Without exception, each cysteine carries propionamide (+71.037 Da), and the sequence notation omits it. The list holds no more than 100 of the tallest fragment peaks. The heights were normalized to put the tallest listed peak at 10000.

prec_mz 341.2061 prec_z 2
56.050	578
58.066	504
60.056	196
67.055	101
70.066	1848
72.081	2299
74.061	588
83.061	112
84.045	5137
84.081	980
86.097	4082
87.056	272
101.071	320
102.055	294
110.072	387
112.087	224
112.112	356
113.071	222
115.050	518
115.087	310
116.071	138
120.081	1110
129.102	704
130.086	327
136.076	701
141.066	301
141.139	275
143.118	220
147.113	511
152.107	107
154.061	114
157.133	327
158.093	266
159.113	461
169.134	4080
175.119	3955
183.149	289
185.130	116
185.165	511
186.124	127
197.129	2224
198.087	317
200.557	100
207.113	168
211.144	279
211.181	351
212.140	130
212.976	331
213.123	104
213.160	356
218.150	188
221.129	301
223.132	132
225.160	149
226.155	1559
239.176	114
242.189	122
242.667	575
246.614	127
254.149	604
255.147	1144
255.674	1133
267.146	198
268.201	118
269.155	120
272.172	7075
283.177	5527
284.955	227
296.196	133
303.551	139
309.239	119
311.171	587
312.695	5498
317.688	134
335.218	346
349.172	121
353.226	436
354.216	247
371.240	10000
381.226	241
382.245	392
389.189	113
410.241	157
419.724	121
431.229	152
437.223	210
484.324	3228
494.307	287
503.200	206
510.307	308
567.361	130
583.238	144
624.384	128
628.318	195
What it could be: {"GGT(-18.01)IVPR": "90%"}
Modified residues: dehydration on T3
Calculated mass: 680.3970 Da
Mass error: +1.0 ppm
Explained intensity: 70%
Cleavages seen: 6 of 6
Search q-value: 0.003
From protein: Neutral alpha-glucosidase AB (GANAB, F1N6Y1)
Residues: 828-834
Observed mass: 680.398 Da
Order not fixed by the main ion series: none
Identified fragments: 371.240 y3, 272.172 y2, 283.177 a4, 312.695 y6++, 86.097 immonium L/I, 169.134 T(-18.01)I-CO internal, 175.119 y1, 484.324 y4, 72.081 immonium V, 197.129 T(-18.01)I internal, 70.066 immonium P, 255.147 y2-NH3, 254.149 GT(-18.01)I internal, 311.171 b4, 242.667 y4++, 115.050 b2, 185.165 IV-CO internal, 382.245 a5, 213.160 IV internal, 198.087 b3, 141.066 GT(-18.01) internal, 87.056 a2, 158.093 y1-NH3, 354.216 y3-NH3, 112.087 immonium R-NH3, 113.071 GT(-18.01)-CO internal, 410.241 b5, 296.196 T(-18.01)IV internal, 567.361 y5, 624.384 y6

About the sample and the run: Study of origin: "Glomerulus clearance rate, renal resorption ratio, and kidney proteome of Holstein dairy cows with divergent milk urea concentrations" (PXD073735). The sample was taken from Bos taurus. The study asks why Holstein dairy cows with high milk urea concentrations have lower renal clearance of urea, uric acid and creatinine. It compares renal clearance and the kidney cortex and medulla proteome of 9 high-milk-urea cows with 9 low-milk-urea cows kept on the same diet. Sample details: strain: German Holstein; material: kidney cortex and medulla; medium: total mixed ration, 15% crude protein. Proteins were digested with trypsin. Instrument for these spectra: Q Exactive HF.